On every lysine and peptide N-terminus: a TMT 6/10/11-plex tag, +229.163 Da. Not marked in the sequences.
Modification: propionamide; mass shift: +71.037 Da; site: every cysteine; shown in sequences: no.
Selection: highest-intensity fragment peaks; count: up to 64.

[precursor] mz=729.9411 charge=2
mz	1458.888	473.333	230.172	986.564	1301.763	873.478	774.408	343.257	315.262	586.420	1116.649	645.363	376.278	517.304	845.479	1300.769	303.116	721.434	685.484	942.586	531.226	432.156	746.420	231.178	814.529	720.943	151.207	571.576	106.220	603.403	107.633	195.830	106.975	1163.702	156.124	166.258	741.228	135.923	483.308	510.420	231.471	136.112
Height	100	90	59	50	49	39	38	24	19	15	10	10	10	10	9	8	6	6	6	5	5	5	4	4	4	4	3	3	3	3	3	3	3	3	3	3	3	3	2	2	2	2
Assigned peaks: prec = 1458.888, y2 = 473.333, intact tag = 230.172, b6 = 986.564, b5 = 873.478, b4 = 774.408, b1 = 343.257, a1 = 315.262, y3 = 586.420, y7 = 1116.649, b3 = 645.363, y1 = 376.278, b2 = 517.304, a5 = 845.479, internal CQ = 303.116, prec-NH3++ = 721.434, y4 = 685.484, y6 = 942.586, internal CQEV = 531.226, internal CQE = 432.156, y5 = 814.529, prec-H2O++ = 720.943
Interpretation: ICQEVLPK
Est. probability: 0.99
Chemical formula: C60[13C]8H117N13[15N]2O17S
Calculated mass: 1457.8682 Da
Error: -0.4 ppm
Matched intensity: 83%
Backbone bonds with an ion: 7 of 7
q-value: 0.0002
Source protein: Protein NipSnap homolog 2 (Nipsnap2, O55126)
Position in protein: 87-94
Organism: Mus musculus
Precursor neutral mass: 1457.868 Da

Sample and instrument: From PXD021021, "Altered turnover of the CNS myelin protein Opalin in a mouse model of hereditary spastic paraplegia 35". Biological source: Mus musculus. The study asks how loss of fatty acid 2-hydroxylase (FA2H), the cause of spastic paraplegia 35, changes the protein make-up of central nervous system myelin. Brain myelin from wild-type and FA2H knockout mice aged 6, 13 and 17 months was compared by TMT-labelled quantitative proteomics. Myelin purified from brain by sucrose gradient; acetone precipitation, DTT reduction, acrylamide alkylation, trypsin digestion, TMTsixplex labelling, OFFGEL fractionation (12 fractions), StageTip desalting; Easy-nLC C18 60 min gradient, Orbitrap Velos HCD top10. The protein sample was treated with trypsin for digestion. Acquired on LTQ Orbitrap Velos. Peaks come from MaxQuant's processed lists, in which most multiply charged fragments are given as 1+.